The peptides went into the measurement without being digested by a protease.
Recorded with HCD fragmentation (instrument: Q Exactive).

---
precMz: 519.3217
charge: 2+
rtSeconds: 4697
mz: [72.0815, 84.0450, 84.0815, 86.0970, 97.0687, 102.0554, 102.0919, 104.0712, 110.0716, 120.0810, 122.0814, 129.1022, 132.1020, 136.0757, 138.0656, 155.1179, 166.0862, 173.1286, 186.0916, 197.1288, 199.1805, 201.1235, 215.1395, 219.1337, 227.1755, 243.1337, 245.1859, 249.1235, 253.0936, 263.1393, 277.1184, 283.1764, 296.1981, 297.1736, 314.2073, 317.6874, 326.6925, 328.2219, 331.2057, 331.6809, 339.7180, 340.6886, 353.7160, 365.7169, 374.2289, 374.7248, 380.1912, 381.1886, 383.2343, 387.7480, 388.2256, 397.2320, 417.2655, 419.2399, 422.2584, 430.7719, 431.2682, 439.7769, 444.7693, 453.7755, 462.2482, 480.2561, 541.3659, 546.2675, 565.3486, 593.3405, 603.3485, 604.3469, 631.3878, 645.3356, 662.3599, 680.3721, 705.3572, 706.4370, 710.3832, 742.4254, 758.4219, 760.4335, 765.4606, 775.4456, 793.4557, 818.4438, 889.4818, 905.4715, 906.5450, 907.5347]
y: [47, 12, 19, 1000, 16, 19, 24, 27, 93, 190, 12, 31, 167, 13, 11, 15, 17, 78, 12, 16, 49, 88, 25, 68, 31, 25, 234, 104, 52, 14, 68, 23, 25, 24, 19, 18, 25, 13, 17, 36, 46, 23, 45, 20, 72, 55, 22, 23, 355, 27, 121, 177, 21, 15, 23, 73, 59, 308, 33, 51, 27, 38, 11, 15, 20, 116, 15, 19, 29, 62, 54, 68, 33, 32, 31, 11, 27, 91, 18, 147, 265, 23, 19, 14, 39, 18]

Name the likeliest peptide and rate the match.
HDKVLSILL, firm, 99%

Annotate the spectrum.
- 132.1020: y1
- 245.1859: y2
- 253.0936: b2
- 381.1886: b3
- 480.2561: b4
- 593.3405: b5
- 297.1736: b5^2
- 680.3721: b6
- 340.6886: b6^2
- 793.4557: b7
- 397.2320: b7^2
- 906.5450: b8
- 453.7755: b8^2
- 227.1755: y2-H2O
- 462.2482: b4-H2O
- 662.3599: b6-H2O
- 331.6809: b6-H2O^2
- 775.4456: b7-H2O
- 388.2256: b7-H2O^2
- 444.7693: b8-H2O^2
- 565.3486: a5
- 765.4606: a7
- 173.1286: internal LS-CO
- 201.1235: internal LS
- 296.1981: internal LSI-H2O
- 314.2073: internal LSI
- 72.0815: imm(V)
- 84.0815: imm(K-NH3)
- 86.0970: imm(L/I)
- 110.0716: imm(H)
Further peaks fit a co-eluting peptide: FEELVRPF (2+, m/z 518.78): y1 166.0862, y2 263.1393, b2 277.1184, y3 419.2399, y5 631.3878, y6 760.4335, y7 889.4818